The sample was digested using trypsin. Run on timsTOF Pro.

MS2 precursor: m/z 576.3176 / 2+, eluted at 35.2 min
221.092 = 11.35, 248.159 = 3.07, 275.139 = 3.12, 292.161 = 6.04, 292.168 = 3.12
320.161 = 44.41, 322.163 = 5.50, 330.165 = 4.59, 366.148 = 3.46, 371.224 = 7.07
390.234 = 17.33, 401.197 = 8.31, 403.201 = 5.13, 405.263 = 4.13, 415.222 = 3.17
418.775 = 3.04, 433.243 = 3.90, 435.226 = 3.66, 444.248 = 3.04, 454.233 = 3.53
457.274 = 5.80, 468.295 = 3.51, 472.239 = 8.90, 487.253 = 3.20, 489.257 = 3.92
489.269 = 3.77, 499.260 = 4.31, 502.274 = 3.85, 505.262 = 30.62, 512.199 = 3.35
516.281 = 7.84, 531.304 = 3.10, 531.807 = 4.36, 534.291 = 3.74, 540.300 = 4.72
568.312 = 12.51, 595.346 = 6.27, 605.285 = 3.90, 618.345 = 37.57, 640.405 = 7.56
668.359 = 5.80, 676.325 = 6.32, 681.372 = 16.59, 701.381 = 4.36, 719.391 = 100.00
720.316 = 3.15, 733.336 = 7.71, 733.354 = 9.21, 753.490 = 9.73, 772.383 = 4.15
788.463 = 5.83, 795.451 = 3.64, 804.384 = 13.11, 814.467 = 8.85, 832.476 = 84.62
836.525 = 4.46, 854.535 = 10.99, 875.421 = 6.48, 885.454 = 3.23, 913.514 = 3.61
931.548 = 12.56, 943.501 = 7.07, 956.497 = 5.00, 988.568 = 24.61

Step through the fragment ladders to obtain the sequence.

The neutral mass of the precursor (m/z 576.3176, 2+) is 1150.621 Da.

y ladder, read from the C-terminal end, beginning with water plus a proton (19.018):
y2 248.159: +229.141 = perhaps K + T (order unknown)
y4 390.234: +142.075 = maybe A + A
y5 505.262: +115.028 = D
y6 618.345: +113.083 = L/I
y7 719.391: +101.046 = T
y8 832.476: +113.085 = L/I
y9 931.548: +99.072 = V
y10 988.568: +57.020 = G
Last y ion to MH+: 163.06 = Y

b series, read from the N-terminus, starting from a proton (1.007):
b2 221.092: +220.085 = perhaps G + Y (order unknown)
b3 320.161: +99.069 = V
b4 433.243: +113.082 = L/I
b5 534.291: +101.048 = T

Putting the steps together: YGVLTLD(142.075 Da)(229.141 Da). This is not a full sequence. L is written for L/I.

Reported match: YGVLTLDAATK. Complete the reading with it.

AA weighs 142.074, for the gap of 142.075.
TK weighs 229.143, for the gap of 229.141.
Calculated mass 1150.623 Da; observed 1150.621 Da.

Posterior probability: 99%
Interpreted peaks:
y2 248.16
y4 390.23
y5 505.26
y6 618.35
y7 719.39
y8 832.48
y9 931.55
y10 988.57
b2 221.09
b3 320.16
b4 433.24
b5 534.29
y5-H2O 487.25
y7-H2O 701.38
y8-H2O 814.47
y9-H2O++ 457.27
b5-H2O 516.28
a3 292.17
int TLD 330.17
Apparently also in the isolation window: KLLNGLLTAAGADSAGQK (3+), giving y6 605.29, y7 676.33, y9 804.38, y10 875.42